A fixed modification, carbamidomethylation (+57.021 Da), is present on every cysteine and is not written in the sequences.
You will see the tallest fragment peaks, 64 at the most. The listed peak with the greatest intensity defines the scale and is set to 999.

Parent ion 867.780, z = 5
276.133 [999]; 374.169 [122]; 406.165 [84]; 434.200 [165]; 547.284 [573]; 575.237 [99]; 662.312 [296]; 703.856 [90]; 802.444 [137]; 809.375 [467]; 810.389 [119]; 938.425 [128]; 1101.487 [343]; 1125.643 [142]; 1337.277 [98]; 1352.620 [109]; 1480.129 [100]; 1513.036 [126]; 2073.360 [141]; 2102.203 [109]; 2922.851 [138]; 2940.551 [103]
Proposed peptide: FQPFESYDSRPCLPEHN(+0.98)PYRPSYSYDYEFDLGSDR, uncertain; FQPFESYDSRPCLPEHNPYRPSYSYDYEFDLGSDR at M+1, outside chance
A deamidated peptide is hard to tell from a heavier isotope of the unmodified one.
Observed mass: 4333.864 Da
Marked peaks (top candidate):
276.133 [999] <b2+>; 374.169 [122] <PFE internal>; 406.165 [84] <?>; 434.200 [165] <y4+>; 547.284 [573] <y5+>; 575.237 [99] <?>; 662.312 [296] <y6+>; 703.856 [90] <?>; 802.444 [137] <?>; 809.375 [467] <y7+>; 810.389 [119] <?>; 938.425 [128] <y8+>; 1101.487 [343] <y9+>; 1125.643 [142] <?>; 1337.277 [98] <?>; 1352.620 [109] <?>; 1480.129 [100] <?>; 1513.036 [126] <?>; 2073.360 [141] <?>; 2102.203 [109] <?>; 2922.851 [138] <?>; 2940.551 [103] <?>

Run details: Origin (species): Homo sapiens. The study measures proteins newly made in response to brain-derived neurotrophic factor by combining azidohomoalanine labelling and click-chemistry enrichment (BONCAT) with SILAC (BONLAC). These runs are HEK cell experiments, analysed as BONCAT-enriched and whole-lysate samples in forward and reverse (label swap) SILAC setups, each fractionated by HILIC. Sample details: material: cultured cells; fraction: HILIC fraction 14. Proteins were subjected to digestion with trypsin. The spectra were recorded with HCD fragmentation.